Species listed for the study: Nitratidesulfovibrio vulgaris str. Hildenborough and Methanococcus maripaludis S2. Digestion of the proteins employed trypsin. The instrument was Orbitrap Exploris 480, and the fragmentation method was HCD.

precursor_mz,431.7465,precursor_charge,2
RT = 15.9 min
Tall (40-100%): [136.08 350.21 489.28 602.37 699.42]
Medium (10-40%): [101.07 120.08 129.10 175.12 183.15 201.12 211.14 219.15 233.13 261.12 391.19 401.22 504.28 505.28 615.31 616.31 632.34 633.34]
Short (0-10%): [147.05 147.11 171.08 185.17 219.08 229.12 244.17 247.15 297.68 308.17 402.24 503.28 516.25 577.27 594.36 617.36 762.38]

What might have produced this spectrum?
  YPISVQR	very strong, 99%

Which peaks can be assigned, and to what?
[(489.28, "y4"), (602.37, "y5"), (350.21, "y6++"), (136.08, "imm. Y"), (699.42, "y6"), (201.12, "int IS"), (183.15, "int PI-CO"), (175.12, "y1"), (233.13, "a2"), (211.14, "int PI"), (261.12, "b2"), (101.07, "imm. Q"), (402.24, "y3")]

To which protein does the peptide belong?
Acetylornithine aminotransferase (argD, Q729K3, Nitratidesulfovibrio vulgaris), residues 23 to 29.